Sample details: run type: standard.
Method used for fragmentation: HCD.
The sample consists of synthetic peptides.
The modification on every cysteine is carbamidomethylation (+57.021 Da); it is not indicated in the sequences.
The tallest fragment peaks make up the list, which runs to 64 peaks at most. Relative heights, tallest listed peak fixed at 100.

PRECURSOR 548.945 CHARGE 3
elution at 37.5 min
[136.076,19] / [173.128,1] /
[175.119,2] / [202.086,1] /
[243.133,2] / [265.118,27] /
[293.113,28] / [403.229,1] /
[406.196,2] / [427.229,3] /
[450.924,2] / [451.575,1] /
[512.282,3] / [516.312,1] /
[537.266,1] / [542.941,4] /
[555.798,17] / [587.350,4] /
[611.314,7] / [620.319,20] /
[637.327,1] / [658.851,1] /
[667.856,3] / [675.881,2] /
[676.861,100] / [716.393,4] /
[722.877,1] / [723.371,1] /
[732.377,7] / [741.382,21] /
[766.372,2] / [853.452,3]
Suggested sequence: YELESGLHEALVER
Confidence: firm, 99%
Not ruled out: none in contention
Monoisotopic mass: 1643.8155 Da; Share of listed intensity explained: 95%; Backbone bonds with an ion: 11 of 13; Residues the ladder does not order: G6-L7, V12-E13
Assigned peaks: 136.076 = Imm-Y | 175.119 = y1 | 243.133 = int. EL | 265.118 = a2 | 293.113 = b2 | 403.229 = y3 | 406.196 = b3 | 427.229 = y7(2+) | 451.575 = y12(3+) | 512.282 = y9(2+) | 516.312 = y4 | 542.941 = prec-H2O(3+) | 555.798 = y10(2+) | 587.350 = y5 | 611.314 = y11-H2O(2+) | 620.319 = y11(2+) | 667.856 = y12-H2O(2+) | 676.861 = y12(2+) | 716.393 = y6 | 732.377 = y13-H2O(2+) | 741.382 = y13(2+) | 853.452 = y7